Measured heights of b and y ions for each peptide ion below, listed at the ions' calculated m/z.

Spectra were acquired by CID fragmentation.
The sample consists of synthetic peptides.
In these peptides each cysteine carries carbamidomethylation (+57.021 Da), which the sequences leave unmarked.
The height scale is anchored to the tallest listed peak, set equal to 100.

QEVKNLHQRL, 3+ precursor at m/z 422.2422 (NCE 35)
416.262	100	y(3)
504.309	2	y(8)²⁺

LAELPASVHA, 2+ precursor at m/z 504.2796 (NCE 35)
185.128	14	b(2)
227.114	2	y(2)
291.156	6	y(6)²⁺
314.171	27	b(3)
412.219	8	y(8)²⁺
413.214	4	y(4)
427.255	58	b(4)
447.738	2	y(9)²⁺
459.756	19	b(9)²⁺
484.251	3	y(5)
581.304	100	y(6)
595.345	2	b(6)
694.388	16	y(7)
823.431	26	y(8)
894.468	2	y(9)

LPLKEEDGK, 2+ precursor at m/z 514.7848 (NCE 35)
204.134	31	y(2)
211.144	5	b(2)
319.161	8	y(3)
324.228	3	b(3)
409.716	5	y(7)²⁺
448.204	5	y(4)
452.323	5	b(4)
458.243	100	y(8)²⁺
577.246	13	y(5)
705.341	15	y(6)
710.408	8	b(6)
818.425	18	y(7)
825.435	79	b(7)
915.478	8	y(8)

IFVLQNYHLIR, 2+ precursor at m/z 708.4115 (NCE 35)
261.160	46	b(2)
288.203	20	y(2)
351.208	2	y(5)²⁺
360.228	31	b(3)
401.287	30	y(3)
408.230	11	y(6)²⁺
472.259	13	y(7)²⁺
473.312	26	b(4)
508.272	4	b(8)²⁺
528.801	46	y(8)²⁺
538.346	63	y(4)
564.814	19	b(9)²⁺
578.335	100	y(9)²⁺
601.371	17	b(5)
621.356	9	b(10)²⁺
651.870	39	y(10)²⁺
701.409	33	y(5)
815.452	67	y(6)
878.477	2	b(7)
943.511	78	y(7)
1015.536	13	b(8)
1056.595	48	y(8)
1128.620	19	b(9)
1155.663	22	y(9)
1241.704	33	b(10)

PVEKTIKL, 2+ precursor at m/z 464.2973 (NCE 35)
197.128	15	b(2)
260.197	8	y(2)
326.171	6	b(3)
373.281	2	y(3)
398.750	100	b(7)²⁺
415.771	4	y(7)²⁺
454.266	5	b(4)
474.329	3	y(4)
555.314	2	b(5)
602.424	7	y(5)
668.398	14	b(6)
731.466	37	y(6)
796.493	2	b(7)
830.535	6	y(7)

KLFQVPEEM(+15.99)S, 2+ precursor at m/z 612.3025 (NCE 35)
242.186	8	b(2)
253.085	17	y(2)
357.221	8	b(6)²⁺
382.128	38	y(3)
389.255	28	b(3)
421.742	3	b(7)²⁺
486.263	11	b(8)²⁺
511.170	8	y(4)
517.313	41	b(4)
559.781	100	b(9)²⁺
616.382	38	b(5)
707.292	45	y(6)
713.434	8	b(6)
835.350	16	y(7)
842.477	20	b(7)
971.520	27	b(8)
982.419	8	y(8)
1118.555	2	b(9)

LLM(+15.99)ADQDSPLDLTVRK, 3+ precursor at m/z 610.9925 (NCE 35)
227.175	4	b(2)
308.711	1	y(5)²⁺
374.211	4	b(3)
445.248	2	b(4)
471.293	2	y(8)²⁺
503.330	2	y(4)
514.809	10	y(9)²⁺
560.275	2	b(5)
572.322	4	y(10)²⁺
636.351	7	y(11)²⁺
693.865	14	y(12)²⁺
729.383	43	y(13)²⁺
731.441	2	y(6)
803.360	100	b(7)
859.443	9	y(15)²⁺

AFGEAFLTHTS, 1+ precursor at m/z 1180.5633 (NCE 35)
344.156	2	y(3)
405.177	1	b(4)
445.204	5	y(4)
476.214	2	b(5)
558.288	6	y(5)
623.282	3	b(6)
705.357	8	y(6)
736.366	7	b(7)
776.394	10	y(7)
837.414	11	b(8)
962.458	15	y(9)
974.473	60	b(9)
1075.521	100	b(10)
1109.526	2	y(10)

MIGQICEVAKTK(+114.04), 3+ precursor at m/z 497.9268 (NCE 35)
245.132	18	b(2)
245.653	2	y(3)²⁺
261.156	6	y(1)
281.171	4	y(4)²⁺
302.153	2	b(3)
330.706	7	y(5)²⁺
362.203	8	y(2)
395.227	1	y(6)²⁺
430.212	9	b(4)
475.242	20	y(7)²⁺
490.298	12	y(3)
531.784	15	y(8)²⁺
543.296	15	b(5)
561.336	50	y(4)
595.814	10	y(9)²⁺
616.312	6	b(11)²⁺
624.324	100	y(10)²⁺
660.404	16	y(5)
680.866	16	y(11)²⁺
703.327	5	b(6)
789.446	10	y(6)
832.369	21	b(7)
931.438	2	b(8)
949.477	2	y(7)

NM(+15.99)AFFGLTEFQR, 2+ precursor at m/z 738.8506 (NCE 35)
262.086	26	b(2)
303.178	6	y(2)
333.123	28	b(3)
450.246	24	y(3)
480.191	34	b(4)
572.793	2	y(9)²⁺
579.289	33	y(4)
608.311	3	y(10)²⁺
627.260	27	b(5)
680.336	68	y(5)
681.829	30	y(11)²⁺
684.281	10	b(6)
793.420	18	y(6)
797.365	18	b(7)
850.442	94	y(7)
898.413	11	b(8)
997.510	100	y(8)
1027.455	8	b(9)
1144.579	40	y(9)
1174.524	7	b(10)
1215.616	46	y(10)
1302.582	9	b(11)